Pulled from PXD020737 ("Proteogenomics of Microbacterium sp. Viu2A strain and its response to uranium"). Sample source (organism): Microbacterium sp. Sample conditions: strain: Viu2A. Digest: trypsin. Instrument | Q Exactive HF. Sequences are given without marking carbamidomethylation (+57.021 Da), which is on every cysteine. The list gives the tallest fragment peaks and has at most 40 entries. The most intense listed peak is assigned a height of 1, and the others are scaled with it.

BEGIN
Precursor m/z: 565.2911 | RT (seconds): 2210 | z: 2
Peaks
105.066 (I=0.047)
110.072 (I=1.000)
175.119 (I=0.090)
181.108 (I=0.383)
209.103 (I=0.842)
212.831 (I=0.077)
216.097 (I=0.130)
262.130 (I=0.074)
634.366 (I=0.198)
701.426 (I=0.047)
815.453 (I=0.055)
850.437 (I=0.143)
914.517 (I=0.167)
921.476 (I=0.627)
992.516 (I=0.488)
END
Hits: {"HAATDQFALR": "99%"}
Modifications: none; Formula: C49H76N16O15; Calculated mass: 1128.5676 Da; Mass error: +0.0 ppm; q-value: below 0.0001; Neutral mass: 1128.568 Da; Stretches of unproven order: T4-D5, Q6-L9
Fragment ions: Imm-H 110.072, y1 175.119, a2 181.108, b2 209.103, b3-H2O 262.130, y5 634.366, y7 850.437, y8 921.476, y9 992.516